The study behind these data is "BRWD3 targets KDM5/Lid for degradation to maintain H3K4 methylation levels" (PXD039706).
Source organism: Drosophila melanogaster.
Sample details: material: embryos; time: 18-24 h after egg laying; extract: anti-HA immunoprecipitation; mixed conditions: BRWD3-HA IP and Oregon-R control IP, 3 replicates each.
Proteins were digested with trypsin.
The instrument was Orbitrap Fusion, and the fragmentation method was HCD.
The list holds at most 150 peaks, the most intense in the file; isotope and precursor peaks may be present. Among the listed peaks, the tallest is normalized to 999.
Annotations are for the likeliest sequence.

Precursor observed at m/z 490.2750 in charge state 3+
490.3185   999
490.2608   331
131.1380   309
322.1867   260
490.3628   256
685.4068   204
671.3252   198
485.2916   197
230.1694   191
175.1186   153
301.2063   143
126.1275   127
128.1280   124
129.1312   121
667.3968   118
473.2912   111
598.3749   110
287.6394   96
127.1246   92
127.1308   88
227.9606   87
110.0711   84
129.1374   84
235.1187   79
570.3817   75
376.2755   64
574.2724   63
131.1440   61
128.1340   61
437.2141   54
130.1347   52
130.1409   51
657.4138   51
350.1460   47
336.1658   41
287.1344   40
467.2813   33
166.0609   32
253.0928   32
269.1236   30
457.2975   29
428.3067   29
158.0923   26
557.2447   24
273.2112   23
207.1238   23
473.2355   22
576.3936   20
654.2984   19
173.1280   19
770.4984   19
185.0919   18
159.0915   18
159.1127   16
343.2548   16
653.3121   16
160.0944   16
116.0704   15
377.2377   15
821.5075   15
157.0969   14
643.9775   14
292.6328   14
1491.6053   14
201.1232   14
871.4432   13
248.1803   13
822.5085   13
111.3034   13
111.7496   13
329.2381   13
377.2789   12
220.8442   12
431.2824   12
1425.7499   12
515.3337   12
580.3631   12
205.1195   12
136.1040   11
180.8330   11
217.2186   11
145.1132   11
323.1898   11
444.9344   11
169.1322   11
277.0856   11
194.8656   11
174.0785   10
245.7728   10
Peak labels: 175.1186 -> y1, 322.1867 -> y2, 437.2141 -> y3, 574.2724 -> y4, 287.6394 -> y4++, 671.3252 -> y5, 336.1658 -> y5++, 871.4432 -> y7, 301.2063 -> b1, 485.2916 -> b3, 598.3749 -> b4, 685.4068 -> b5, 158.0923 -> y1-NH3, 557.2447 -> y4-NH3, 653.3121 -> y5-H2O, 654.2984 -> y5-NH3, 467.2813 -> b3-H2O, 580.3631 -> b4-H2O, 667.3968 -> b5-H2O, 273.2112 -> a1, 457.2975 -> a3, 570.3817 -> a4, 657.4138 -> a5, 157.0969 -> internal PS-CO, 173.1280 -> internal SI-CO, 185.0919 -> internal PS, 201.1232 -> internal SI, 207.1238 -> internal PH-CO, 235.1187 -> internal PH, 253.0928 -> internal HD, 350.1460 -> internal PHD, 110.0711 -> imm(H), 230.1694 -> tag ion, 126.1275 -> tag reporter, 127.1246 -> tag reporter, 127.1308 -> tag reporter, 128.1280 -> tag reporter, 128.1340 -> tag reporter, 129.1312 -> tag reporter, 129.1374 -> tag reporter, 130.1347 -> tag reporter, 130.1409 -> tag reporter, 131.1380 -> tag reporter, 131.1440 -> tag reporter, 323.1898 -> y2 M+1
Likeliest peptide: [TMT6plex]-APSISIPHDFR
Reliability: secure
Could also be: none in contention
Modifications: a TMT 6/10/11-plex tag on the N-terminus
Molecular formula: C64[13C]4H106N17[15N]O18
Calculated mass: 1467.8037 Da
Matched intensity: 60%
Backbone bonds with an ion: 9 of 10
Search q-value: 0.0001
Protein: LD29223p (par-6, O97111)
Position in protein: 133-143
Protein's organism: Drosophila melanogaster
Precursor neutral mass: 1467.803 Da